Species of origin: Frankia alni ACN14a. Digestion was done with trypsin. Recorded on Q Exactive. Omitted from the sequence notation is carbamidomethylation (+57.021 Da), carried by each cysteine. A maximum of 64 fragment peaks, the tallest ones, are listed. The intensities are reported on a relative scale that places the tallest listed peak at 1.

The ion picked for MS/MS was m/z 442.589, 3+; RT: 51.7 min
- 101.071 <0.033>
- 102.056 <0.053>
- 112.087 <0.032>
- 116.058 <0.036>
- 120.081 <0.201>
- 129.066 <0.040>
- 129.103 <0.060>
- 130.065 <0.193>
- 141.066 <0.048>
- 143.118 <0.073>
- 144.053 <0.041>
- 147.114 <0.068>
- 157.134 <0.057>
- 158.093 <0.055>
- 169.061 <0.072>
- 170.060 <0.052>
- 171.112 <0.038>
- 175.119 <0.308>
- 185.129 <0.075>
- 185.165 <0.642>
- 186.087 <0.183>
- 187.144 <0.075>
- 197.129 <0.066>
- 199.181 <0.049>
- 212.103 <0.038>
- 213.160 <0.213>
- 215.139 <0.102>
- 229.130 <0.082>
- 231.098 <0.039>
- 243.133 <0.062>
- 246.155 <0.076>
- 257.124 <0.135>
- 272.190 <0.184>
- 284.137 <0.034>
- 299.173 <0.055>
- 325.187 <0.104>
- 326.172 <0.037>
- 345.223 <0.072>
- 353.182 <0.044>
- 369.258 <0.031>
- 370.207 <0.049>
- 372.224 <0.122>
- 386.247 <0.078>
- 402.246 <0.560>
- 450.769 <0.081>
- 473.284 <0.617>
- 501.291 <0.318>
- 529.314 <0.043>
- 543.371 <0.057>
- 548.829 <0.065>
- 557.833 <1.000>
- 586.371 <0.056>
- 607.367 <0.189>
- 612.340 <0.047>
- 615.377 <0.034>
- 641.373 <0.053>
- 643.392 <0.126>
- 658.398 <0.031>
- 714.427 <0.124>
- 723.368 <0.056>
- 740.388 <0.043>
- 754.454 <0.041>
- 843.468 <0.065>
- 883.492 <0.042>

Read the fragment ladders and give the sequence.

Precursor m/z 442.589, charge 3+, neutral mass 1324.745 Da.

The y ladder begins at 19.018 (water plus a proton) and is read from the C-terminus:
y1 175.119: +156.101 = R
y2 246.155: +71.036 = A
y3 345.223: +99.068 = V
y4 402.246: +57.023 = G
y5 473.284: +71.038 = A
y6 586.371: +113.087 = L/I
y7 643.392: +57.021 = G
y8 714.427: +71.035 = A
y9 843.468: +129.041 = E
Last y ion to whole peptide (MH+): 482.28 = a gap, left open

b series, N-terminal residue first, counted from a proton (1.007):
b2 186.087: +185.080 = a gap, perhaps A + N, or G + Q
b3 257.124: +71.037 = A
b4 370.207: +113.083 = L/I
b6 612.340: +242.133 = a gap, perhaps E + L/I, or K + N
b? 740.388: +128.048 = a gap, perhaps Q, or A + G

From b 370.207, y 843.468 and the neutral mass: 113.08 = L/I

These singly charged ions give only part of the sequence: {185.080}ALLEAGLAGVAR. L = Leu or Ile.

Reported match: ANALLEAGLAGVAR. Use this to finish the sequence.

Gap 185.080 -> AN (185.080)
Calculated mass 1324.746 Da; observed 1324.745 Da.

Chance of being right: 99%
Annotated peaks: 102.056 immonium E, 112.087 immonium R-17, 158.093 a2, 169.061 b2-17, 175.119 y1, 186.087 b2, 229.130 a3, 246.155 y2, 257.124 b3, 299.173 int. NAL, 345.223 y3, 353.182 b4-17, 370.207 b4, 402.246 y4, 473.284 y5, 586.371 y6, 612.340 b6, 643.392 y7, 714.427 y8, 723.368 b8-17, 740.388 b8, 843.468 y9